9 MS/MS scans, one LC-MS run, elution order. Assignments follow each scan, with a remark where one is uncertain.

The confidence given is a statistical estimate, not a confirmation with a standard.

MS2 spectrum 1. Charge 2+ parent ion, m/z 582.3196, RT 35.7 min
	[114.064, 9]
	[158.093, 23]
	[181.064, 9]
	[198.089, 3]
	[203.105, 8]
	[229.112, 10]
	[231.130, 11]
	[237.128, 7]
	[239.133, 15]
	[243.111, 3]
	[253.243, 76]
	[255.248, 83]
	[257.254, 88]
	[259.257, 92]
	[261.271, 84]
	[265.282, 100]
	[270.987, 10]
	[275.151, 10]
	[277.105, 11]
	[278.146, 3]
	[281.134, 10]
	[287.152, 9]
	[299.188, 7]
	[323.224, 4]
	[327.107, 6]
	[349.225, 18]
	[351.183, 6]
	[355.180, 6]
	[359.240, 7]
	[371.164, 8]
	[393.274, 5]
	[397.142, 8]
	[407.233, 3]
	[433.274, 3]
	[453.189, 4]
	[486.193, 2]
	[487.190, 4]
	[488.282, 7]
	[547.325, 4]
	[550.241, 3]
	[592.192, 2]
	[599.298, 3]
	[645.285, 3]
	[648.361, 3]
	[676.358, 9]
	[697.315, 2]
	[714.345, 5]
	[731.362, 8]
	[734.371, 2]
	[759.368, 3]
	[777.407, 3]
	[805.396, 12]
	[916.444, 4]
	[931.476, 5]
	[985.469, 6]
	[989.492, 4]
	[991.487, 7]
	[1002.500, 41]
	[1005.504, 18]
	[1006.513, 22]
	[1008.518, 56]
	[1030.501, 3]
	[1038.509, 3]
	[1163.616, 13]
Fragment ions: 359.240: y3 | 488.282: y4 | 731.362: y6 | 433.274: b1 | 547.325: b2 | 676.358: b3 | 805.396: b4 | 158.093: y1-17 | 714.345: y6-17 | 648.361: a3 | 777.407: a4
Call: (tmtpro)-QNEELAR (very likely, 90%)
Chemical formula: C42[13C]7H83N13[15N]2O17; Share of listed intensity explained: 8%; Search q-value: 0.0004

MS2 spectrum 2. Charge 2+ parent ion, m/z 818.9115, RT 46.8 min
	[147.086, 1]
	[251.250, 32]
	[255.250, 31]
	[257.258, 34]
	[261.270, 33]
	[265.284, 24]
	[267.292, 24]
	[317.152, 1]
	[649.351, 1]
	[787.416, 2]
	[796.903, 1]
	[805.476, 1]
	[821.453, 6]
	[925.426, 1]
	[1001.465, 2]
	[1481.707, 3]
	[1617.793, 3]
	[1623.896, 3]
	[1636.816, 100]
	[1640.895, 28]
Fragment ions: 1001.465: y5 | 925.426: b5 | 1636.816: p
Call: (tmtpro)-TTEEC(cam)C(cam)TK(tmtpro) (very likely, 90%)
Chemical formula: C54[13C]14H115N13[15N]4O24S2; Share of listed intensity explained: 31%; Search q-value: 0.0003

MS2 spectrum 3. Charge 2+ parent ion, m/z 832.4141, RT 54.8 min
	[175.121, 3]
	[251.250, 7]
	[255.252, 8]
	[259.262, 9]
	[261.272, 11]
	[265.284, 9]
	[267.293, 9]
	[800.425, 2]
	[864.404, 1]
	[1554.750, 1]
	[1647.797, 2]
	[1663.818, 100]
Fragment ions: 175.121: y1 | 800.425: y7 | 864.404: b6 | 1663.818: p
Call: (tmtpro)-ESNGGDQVPSVDR (toss-up, 60%); or anything else (toss-up, 40%)

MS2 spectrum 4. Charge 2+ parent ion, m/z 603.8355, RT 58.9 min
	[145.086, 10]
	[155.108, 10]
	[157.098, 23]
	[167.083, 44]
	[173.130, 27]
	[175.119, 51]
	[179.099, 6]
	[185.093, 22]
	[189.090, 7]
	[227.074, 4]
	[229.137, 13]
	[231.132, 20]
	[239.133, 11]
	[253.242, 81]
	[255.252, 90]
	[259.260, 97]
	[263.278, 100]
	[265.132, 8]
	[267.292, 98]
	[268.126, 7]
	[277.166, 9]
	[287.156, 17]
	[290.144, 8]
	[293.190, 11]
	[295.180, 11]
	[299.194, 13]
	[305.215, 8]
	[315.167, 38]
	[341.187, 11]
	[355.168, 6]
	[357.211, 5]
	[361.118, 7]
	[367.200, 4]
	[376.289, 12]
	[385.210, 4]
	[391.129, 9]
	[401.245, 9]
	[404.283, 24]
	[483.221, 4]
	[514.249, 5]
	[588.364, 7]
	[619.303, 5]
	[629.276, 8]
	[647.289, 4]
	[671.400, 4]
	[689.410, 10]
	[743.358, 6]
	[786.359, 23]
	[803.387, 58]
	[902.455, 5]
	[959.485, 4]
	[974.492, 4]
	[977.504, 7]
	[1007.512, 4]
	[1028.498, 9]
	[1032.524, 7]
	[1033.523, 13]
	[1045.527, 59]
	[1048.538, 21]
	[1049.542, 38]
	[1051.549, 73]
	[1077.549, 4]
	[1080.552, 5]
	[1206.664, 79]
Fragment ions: 175.119: y1 | 290.144: y2 | 619.303: y5 | 803.387: y7 | 404.283: b1 | 588.364: b3 | 689.410: b4 | 786.359: y7-17 | 671.400: b4-18 | 376.289: a1 | 1206.664: p | 305.215: intact tag
Call: (tmtpro)-VPSTVEDR (very likely, 90%)
Chemical formula: C45[13C]7H88N12[15N]2O18; Share of listed intensity explained: 21%; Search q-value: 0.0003

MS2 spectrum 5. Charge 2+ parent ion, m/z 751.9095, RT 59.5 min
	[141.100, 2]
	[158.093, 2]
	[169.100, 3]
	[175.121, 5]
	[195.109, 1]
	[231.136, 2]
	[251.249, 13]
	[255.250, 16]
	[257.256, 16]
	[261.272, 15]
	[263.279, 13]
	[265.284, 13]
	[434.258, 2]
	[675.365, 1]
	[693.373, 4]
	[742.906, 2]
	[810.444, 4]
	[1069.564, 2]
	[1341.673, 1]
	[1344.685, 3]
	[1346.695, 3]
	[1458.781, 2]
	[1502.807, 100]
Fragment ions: 175.121: y1 | 810.444: y7 | 1069.564: y10 | 434.258: b1 | 693.373: b4 | 158.093: y1-17 | 675.365: b4-18 | 742.906: p-18(2+) | 1502.807: p
Call: (tmtpro)-ETGTPPAEQLR (very likely, 90%)
Chemical formula: C58[13C]7H108N16[15N]2O22; Share of listed intensity explained: 54%; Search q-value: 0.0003

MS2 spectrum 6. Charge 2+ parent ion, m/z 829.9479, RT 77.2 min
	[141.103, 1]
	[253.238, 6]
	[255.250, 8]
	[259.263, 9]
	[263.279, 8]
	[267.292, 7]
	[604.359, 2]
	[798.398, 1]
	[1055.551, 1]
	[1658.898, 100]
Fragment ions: 1055.551: y11 | 604.359: b3 | 1658.898: p
Call: (tmtpro)-AVEPAEASLGPGTR (toss-up, 60%); or (tmtpro)-AVEC(cam)PPPRTTAR (long shot, 10%); or anything else (long shot, 30%)

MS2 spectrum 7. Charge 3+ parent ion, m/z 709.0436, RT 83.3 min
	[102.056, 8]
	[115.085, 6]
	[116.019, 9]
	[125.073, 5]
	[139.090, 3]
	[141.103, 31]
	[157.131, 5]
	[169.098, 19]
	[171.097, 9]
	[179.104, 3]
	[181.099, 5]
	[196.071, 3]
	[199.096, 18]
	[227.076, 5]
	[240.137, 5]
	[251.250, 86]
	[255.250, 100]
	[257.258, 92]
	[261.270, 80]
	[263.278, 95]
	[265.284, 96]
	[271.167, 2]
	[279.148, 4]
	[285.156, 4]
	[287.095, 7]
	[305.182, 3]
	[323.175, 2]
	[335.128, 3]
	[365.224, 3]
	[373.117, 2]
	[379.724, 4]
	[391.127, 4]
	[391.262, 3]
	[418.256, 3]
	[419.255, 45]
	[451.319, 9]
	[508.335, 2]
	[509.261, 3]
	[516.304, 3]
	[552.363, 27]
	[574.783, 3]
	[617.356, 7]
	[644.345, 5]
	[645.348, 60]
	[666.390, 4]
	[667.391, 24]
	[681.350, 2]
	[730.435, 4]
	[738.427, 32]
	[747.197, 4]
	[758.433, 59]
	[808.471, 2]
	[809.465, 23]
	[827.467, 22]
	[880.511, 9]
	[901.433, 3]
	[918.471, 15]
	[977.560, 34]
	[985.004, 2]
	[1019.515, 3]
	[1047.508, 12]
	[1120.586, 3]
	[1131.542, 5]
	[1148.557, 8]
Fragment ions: 451.319: y1 | 552.363: y2 | 667.391: y3 | 738.427: y4 | 809.465: y5 | 880.511: y6 | 977.560: y7 | 419.255: b1 | 516.304: b2 | 645.348: b3 | 758.433: b4 | 918.471: b5 | 1047.508: b6 | 1148.557: b7 | 901.433: b5-17 | 1131.542: b7-17 | 391.262: a1 | 617.356: a3 | 730.435: a4 | 1019.515: a6 | 373.117: int(C(cam)ET-18) | 391.127: int(C(cam)ET) | 102.056: immonium E
Call: (tmtpro)-NPELC(cam)ETPAAADTK(tmtpro) (near certain, 99%)
Chemical formula: C78[13C]14H151N19[15N]4O31S; Share of listed intensity explained: 34%; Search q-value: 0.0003

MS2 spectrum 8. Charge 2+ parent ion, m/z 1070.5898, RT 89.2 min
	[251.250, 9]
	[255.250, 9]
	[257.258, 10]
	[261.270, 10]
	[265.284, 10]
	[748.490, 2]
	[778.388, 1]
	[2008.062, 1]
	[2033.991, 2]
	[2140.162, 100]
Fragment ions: 748.490: y4 | 778.388: b4 | 2140.162: p
Call: (tmtpro)-QTEDTVSTPEPSK(tmtpro)I (toss-up, 60%); or anything else (toss-up, 40%)

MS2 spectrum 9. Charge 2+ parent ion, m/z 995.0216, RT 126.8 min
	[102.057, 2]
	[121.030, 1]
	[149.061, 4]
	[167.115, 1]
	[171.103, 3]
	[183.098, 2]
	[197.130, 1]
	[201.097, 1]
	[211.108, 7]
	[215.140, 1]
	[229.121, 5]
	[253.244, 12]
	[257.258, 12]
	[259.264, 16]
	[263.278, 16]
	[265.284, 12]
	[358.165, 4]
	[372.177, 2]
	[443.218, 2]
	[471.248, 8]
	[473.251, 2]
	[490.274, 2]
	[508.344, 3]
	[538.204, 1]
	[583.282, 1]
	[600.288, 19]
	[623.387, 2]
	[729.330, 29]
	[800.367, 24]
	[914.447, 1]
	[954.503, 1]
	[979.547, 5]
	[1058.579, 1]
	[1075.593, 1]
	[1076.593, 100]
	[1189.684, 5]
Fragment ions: 508.344: y2 | 979.547: y7 | 1076.593: y8 | 1189.684: y9 | 229.121: b2 | 358.165: b3 | 471.248: b4 | 600.288: b5 | 729.330: b6 | 800.367: b7 | 1058.579: y8-18 | 211.108: b2-18 | 102.057: a1 | 372.177: int(ELE) | 443.218: int(LEEA)
Call: (ac)-SVELEEALPPTSADGK(tmtpro) (near certain, 99%)
Chemical formula: C80[13C]7H142N18[15N]2O32; Share of listed intensity explained: 69%; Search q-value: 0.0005

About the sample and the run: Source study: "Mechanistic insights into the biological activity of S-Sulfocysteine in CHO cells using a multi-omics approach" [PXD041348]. Derived from Cricetulus griseus. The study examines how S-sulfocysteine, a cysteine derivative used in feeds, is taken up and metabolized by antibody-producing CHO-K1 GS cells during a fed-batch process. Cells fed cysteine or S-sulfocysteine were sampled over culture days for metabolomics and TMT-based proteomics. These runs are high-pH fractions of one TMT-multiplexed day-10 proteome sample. Protein cleavage by trypsin. The mass spectrometer was timsTOF Pro.